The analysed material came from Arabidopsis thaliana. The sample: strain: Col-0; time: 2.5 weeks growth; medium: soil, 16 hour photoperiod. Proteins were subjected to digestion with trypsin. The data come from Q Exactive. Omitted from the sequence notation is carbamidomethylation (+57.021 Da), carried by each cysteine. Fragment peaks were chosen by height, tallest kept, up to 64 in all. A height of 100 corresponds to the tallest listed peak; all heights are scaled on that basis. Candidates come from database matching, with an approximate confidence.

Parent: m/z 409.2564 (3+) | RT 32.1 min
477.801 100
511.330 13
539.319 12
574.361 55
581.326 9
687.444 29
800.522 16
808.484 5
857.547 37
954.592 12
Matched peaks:
477.801  y9++
539.319  b6
574.361  y5
581.326  PGLIAE internal
687.444  y6
800.522  y7
857.547  y8
954.592  y9
Top candidate: TGLPGLIAEVKK (high, 90%)
Modified residues: none; Molecular formula: C56H100N14O16; Error: +2.6 ppm; Share of listed intensity explained: 94%; Bonds covered: 5 of 11; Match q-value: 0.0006; Neutral mass: 1224.747 Da